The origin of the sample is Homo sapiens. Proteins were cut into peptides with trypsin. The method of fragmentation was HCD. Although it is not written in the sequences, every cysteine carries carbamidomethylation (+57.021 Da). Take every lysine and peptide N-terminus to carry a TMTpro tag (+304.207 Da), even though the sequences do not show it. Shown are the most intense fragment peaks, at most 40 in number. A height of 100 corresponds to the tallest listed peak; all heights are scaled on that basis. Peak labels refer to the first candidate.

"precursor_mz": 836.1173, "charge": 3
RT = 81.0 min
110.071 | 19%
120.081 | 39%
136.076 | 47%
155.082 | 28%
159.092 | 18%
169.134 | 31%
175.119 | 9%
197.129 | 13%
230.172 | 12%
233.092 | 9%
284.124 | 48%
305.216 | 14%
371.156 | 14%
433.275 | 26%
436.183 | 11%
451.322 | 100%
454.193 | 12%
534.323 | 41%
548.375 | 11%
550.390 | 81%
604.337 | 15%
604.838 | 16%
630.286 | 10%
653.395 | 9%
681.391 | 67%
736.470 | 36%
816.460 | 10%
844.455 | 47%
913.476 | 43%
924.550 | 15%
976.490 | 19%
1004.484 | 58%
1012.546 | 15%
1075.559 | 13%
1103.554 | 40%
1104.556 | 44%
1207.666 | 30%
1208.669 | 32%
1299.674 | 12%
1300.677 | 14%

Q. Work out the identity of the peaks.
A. 120.081 Imm-F, 136.076 Imm-Y, 155.082 int(PG), 159.092 Imm-W, 169.134 int(VP-CO), 197.129 int(VP), 284.124 int(PGE), 305.216 cleaved tag, 371.156 int(PGES), 433.275 b1, 451.322 y1, 534.323 b2, 550.390 y2, 604.337 y8^2+, 604.838 y8^2+ isotope, 653.395 a3, 681.391 b3, 736.470 y3, 816.460 a4, 844.455 b4, 913.476 y13^2+, 924.550 y5, 976.490 a5, 1004.484 b5, 1075.559 a6, 1103.554 b6, 1104.556 b6 isotope, 1207.666 y8, 1208.669 y8 isotope, 1299.674 b8, 1300.677 b8 isotope

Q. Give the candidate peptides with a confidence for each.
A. QTFYCVPVPGESTWVK [near certain, 99%]